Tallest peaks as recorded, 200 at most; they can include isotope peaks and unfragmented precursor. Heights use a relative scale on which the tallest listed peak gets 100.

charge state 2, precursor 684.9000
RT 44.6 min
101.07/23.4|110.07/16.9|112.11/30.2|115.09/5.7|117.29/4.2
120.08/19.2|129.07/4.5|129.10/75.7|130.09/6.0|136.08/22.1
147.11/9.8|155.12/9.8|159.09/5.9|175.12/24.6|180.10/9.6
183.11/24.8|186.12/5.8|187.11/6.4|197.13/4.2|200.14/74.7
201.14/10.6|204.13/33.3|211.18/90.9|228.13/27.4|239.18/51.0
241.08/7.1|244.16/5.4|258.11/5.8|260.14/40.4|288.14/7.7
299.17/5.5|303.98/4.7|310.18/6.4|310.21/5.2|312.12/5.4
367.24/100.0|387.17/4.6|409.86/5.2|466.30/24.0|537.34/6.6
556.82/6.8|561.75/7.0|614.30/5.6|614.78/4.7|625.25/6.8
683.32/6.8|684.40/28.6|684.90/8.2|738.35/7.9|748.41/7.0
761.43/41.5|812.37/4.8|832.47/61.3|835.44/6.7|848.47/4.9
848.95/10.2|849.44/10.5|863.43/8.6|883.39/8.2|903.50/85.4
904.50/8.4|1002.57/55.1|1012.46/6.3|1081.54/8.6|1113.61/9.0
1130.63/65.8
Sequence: [Delta:H(2)C(2)]-VIQVAAGSSNLKR, probability 80%
Neutral mass: 1367.785 Da
Fragment annotation:
  175.12 y1
  761.43 y7
  832.47 y8
  903.50 y9
  1002.57 y10
  1130.63 y11
  239.18 b2
  367.24 b3
  466.30 b4
  537.34 b5
  1113.61 y11-NH3
  556.82 y11-H2O++
  211.18 a2
  684.90 parent++
  129.07 AG internal
  200.14 QV-CO internal
  228.13 QV internal
  299.17 QVA internal
  101.07 imm(Q)
  201.14 QV-CO internal iso1
  904.50 y9 iso1

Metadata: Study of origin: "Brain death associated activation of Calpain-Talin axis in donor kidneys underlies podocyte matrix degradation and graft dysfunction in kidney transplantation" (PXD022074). In terms of species, the sample is from Homo sapiens. Sample details: run type: fraction series; material: kidney cortex biopsy, pooled; fraction: gel slice 13. The protease used was trypsin. Run on Q Exactive HF.